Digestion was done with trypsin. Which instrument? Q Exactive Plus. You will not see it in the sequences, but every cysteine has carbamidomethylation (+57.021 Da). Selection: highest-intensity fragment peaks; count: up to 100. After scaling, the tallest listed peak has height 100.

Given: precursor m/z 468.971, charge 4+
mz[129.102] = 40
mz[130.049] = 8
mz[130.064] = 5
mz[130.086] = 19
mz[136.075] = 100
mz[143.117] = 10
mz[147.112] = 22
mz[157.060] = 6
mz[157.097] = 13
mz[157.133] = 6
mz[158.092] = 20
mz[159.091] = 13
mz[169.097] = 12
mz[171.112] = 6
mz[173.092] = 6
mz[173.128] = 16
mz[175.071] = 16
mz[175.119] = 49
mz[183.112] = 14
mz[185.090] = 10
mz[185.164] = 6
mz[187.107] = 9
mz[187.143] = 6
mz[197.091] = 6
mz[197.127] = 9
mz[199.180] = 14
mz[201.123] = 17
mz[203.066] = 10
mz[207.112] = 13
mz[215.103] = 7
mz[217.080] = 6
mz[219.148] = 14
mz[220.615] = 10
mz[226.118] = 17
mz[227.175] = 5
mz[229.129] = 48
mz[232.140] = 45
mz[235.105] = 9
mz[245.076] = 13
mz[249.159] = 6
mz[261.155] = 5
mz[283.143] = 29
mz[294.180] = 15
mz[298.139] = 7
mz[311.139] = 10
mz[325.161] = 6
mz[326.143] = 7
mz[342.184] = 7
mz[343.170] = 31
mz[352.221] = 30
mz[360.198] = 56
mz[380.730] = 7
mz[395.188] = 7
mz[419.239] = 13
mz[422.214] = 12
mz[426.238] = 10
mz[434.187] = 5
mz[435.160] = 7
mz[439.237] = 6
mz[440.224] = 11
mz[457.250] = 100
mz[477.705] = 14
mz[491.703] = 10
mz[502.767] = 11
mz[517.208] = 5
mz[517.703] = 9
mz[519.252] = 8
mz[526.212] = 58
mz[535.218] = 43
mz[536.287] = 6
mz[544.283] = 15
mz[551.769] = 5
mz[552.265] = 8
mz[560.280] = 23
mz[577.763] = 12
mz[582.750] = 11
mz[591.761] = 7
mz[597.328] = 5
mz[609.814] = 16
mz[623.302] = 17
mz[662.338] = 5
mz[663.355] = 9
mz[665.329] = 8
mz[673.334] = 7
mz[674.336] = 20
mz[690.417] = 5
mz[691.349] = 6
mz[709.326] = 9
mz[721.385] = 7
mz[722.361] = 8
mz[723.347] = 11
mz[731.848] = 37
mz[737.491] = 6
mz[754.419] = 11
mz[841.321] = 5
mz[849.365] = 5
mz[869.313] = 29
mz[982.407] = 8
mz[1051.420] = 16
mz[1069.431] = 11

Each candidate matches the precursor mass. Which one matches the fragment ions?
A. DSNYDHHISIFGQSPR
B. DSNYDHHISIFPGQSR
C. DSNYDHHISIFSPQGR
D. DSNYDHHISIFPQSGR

Best fit: C
Matches (b and y ions) = 11 for A, 11 for B, 15 for C and 12 for D.

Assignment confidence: near certain, 99%
Fragment matches:
175.119  y1 +R
232.140  y2 +G
360.198  y3 +Q
457.250  y4 +P
229.129  y4++
544.283  y5 +S
691.349  y6 +F
203.066  b2 +DS
869.313  b7
435.160  b7++
982.407  b8 +I
491.703  b8++
1069.431  b9 +S
535.218  b9++
591.761  b10++ +I
158.092  y1-NH3
343.170  y3-NH3
439.237  y4-H2O
440.224  y4-NH3
220.615  y4-NH3++
673.334  y6-H2O
1051.420  b9-H2O
526.212  b9-H2O++
582.750  b10-H2O++
175.071  a2
841.321  a7
157.097  int. SP-CO
173.128  int. IS-CO
183.112  int. IS-H2O
185.090  int. SP
201.123  int. IS
207.112  int. FS-CO
226.118  int. PQ
235.105  int. FS
136.075  immonium Y